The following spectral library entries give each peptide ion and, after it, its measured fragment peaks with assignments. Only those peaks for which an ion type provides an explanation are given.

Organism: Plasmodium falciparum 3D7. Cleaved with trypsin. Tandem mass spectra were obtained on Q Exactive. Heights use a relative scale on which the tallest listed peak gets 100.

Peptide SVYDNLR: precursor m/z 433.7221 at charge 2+
(680.333 | 100) y(5)+
(159.112 | 69) a(2)+
(402.245 | 27) y(3)+
(343.160 | 21) internal DNL
(136.075 | 18) Imm-Y
(517.272 | 17) y(4)+
(187.108 | 9) b(2)+
(175.119 | 6) y(1)+
(230.077 | 5) internal DN
(663.308 | 4) y(5)-NH3+
(506.226 | 3) internal YDNL
(393.139 | 3) internal YDN
(288.201 | 2) y(2)+
(385.219 | 2) y(3)-NH3+
(279.097 | 1) internal YD
(251.102 | 1) internal YD-CO
Confidence in the match: 99%

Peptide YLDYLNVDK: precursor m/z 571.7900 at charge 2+
(136.076 | 100) Imm-Y
(249.160 | 91) a(2)+
(866.422 | 54) y(7)+
(751.400 | 19) y(6)+
(392.183 | 16) b(3)+
(475.252 | 16) y(4)+
(979.512 | 13) y(8)+
(506.224 | 13) internal DYLN
(277.154 | 11) b(2)+
(262.139 | 11) y(2)+
(588.336 | 10) y(5)+
(279.098 | 9) internal DY
(361.207 | 8) y(3)+
(251.102 | 4) internal DY-CO
(147.113 | 4) y(1)+
(129.102 | 3) y(1)-H2O+
(329.144 | 3) internal NVD
(228.135 | 3) internal LN
(458.230 | 2) y(4)-NH3+
(130.086 | 2) y(1)-NH3+
(214.119 | 1) internal NV
(327.200 | 1) internal LNV
(244.131 | 1) y(2)-H2O+
Confidence in the match: 99%

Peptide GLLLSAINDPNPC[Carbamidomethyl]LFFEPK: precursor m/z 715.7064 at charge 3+
(1037.509 | 100) y(8)+
(284.197 | 34) b(3)+
(244.166 | 29) y(2)+
(212.104 | 17) internal PN
(1248.604 | 11) y(10)+
(171.113 | 10) b(2)+
(794.357 | 8) internal PC[Carbamidomethyl]LFFE
(143.118 | 7) a(2)+
(258.091 | 7) internal PC[Carbamidomethyl]
(780.429 | 6) y(6)+
(120.080 | 6) Imm-F
(520.271 | 6) y(4)+
(667.343 | 6) y(5)+
(355.198 | 6) y(3)-H2O+
(940.456 | 6) y(7)+
(343.163 | 5) internal IND
(371.177 | 5) internal PC[Carbamidomethyl]L
(129.102 | 5) y(1)-H2O+
(226.155 | 4) y(2)-H2O+
(537.338 | 4) b(6)-H2O+
(227.176 | 4) internal LL
(272.160 | 3) internal LSA
(147.112 | 3) y(1)+
(183.114 | 3) internal LS-H2O
(230.076 | 3) internal ND
(228.135 | 3) internal IN
(254.148 | 3) internal LSA-H2O
(201.123 | 2) internal LS
(130.087 | 2) y(1)-NH3+
(230.096 | 2) internal PC[Carbamidomethyl]-CO
(199.181 | 2) internal LL-CO
(200.140 | 2) internal IN-CO
(187.108 | 2) y(3)++
Confidence in the match: 99%

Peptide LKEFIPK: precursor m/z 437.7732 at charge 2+
(244.165 | 100) y(2)+
(129.102 | 94) y(1)-H2O+
(633.361 | 64) y(5)+
(761.453 | 54) y(6)+
(518.295 | 17) b(4)+
(147.113 | 14) y(1)+
(744.428 | 12) y(6)-NH3+
(615.352 | 10) y(5)-H2O+
(242.186 | 10) b(2)+
(277.119 | 9) internal EF
(371.228 | 7) b(3)+
(130.086 | 6) y(1)-NH3+
(225.160 | 5) b(2)-NH3+
(504.320 | 5) y(4)+
(631.377 | 4) b(5)+
(390.202 | 4) internal EFI
(120.079 | 4) Imm-F
(357.248 | 3) y(3)+
(258.144 | 3) internal KE
(249.123 | 3) internal EF-CO
Confidence in the match: 99%